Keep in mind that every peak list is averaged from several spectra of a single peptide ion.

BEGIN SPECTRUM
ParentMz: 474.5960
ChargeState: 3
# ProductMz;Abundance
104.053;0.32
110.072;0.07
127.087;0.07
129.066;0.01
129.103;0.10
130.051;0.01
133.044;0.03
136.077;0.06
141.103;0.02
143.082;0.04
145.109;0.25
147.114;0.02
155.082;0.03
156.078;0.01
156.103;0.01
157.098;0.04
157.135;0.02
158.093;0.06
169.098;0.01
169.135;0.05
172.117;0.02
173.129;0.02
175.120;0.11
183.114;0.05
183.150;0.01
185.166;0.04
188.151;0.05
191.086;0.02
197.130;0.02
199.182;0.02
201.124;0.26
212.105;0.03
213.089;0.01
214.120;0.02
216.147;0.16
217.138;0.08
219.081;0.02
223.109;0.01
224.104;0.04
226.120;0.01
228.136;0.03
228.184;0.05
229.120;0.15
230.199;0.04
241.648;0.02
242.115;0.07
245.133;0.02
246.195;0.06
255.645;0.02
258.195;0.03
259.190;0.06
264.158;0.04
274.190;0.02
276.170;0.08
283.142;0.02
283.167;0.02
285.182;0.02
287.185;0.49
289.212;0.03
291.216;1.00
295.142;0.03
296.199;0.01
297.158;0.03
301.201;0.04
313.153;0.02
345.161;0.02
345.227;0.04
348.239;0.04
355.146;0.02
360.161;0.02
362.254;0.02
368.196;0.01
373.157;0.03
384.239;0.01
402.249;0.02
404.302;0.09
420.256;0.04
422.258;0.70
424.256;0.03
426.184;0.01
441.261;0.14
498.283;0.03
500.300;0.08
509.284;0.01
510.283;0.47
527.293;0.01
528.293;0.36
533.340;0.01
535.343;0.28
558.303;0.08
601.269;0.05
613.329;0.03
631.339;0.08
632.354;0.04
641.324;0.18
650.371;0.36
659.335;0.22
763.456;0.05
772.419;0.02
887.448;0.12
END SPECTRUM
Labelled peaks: 104.053 = M immonium, 127.087 = int PG-CO, 141.103 = int AP-CO, 145.109 = whole tag, 155.082 = int PG, 169.098 = int AP, 188.151 = a1, 191.086 = int SM-CO, 201.124 = int ID-CO, 216.147 = b1, 217.138 = int MI-CO, 219.081 = int SM, 224.104 = int PGS-H2O, 226.120 = int APG, 229.120 = int ID, 242.115 = int PGS, 245.133 = int MI, 259.190 = a2, 274.190 = y1-NH3, 287.185 = b2, 291.216 = y1, 313.153 = int APGS, 360.161 = int MID, 373.157 = int PGSM, 384.239 = b3, 422.258 = y2, 441.261 = b4, 500.300 = a5, 510.283 = b5-H2O, 528.293 = b5, 535.343 = y3, 601.269 = int PGSMID, 631.339 = a6, 632.354 = y4-H2O, 641.324 = b6-H2O, 650.371 = y4, 659.335 = b6, 763.456 = y5, 772.419 = b7, 887.448 = b8
Best candidate: [+144.1021]-AAPGSMIDLMK[+144.1021]
P(correct): 99%
Alternatives: none close
Share of listed intensity explained: 76% | Cleavages seen: 10 of 10 | Protein match: Leucine aminopeptidase (LAP, Q8IL11) | Location: 387-397 | Species: Plasmodium falciparum | Residues the ladder does not order: none

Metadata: In terms of species, the sample is from Plasmodium falciparum. The spectra were recorded with HCD fragmentation.